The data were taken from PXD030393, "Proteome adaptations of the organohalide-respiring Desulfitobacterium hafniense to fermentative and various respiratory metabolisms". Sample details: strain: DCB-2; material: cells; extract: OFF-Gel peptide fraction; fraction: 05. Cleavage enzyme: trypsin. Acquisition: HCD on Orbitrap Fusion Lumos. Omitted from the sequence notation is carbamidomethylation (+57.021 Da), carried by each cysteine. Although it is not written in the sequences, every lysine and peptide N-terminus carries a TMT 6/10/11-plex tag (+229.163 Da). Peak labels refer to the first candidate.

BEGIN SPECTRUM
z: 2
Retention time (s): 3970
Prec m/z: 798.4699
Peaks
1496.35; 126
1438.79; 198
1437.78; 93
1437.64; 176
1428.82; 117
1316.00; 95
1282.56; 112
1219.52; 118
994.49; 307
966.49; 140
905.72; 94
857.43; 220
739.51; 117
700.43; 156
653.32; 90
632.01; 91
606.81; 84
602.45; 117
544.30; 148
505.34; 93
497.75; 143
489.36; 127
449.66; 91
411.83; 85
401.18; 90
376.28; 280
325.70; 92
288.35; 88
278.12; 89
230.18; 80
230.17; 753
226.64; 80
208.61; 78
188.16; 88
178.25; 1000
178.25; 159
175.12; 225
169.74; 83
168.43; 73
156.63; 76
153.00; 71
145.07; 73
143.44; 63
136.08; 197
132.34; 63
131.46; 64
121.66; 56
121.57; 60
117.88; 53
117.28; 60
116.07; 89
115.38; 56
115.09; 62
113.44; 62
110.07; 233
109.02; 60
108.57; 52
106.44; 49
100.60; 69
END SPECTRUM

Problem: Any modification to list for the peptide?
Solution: None to report.

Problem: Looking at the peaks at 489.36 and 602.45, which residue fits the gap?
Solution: The gap comes to 113.09. The residue that fits is leucine or isoleucine (L/I), residue mass 113.08.

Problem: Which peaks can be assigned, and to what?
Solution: 376.28 [y1+ +K]; 489.36 [y2+ +L]; 602.45 [y3+ +I]; 739.51 [y4+ +H]; 544.30 [b3+ +GQE]; 857.43 [b6+ +SPE]; 994.49 [b7+ +H]; 497.75 [b7++]; 966.49 [a7+]; 110.07 [Imm-H]; 230.17 [cleaved tag]

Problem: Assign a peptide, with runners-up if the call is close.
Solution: GQESPEHILK (99%)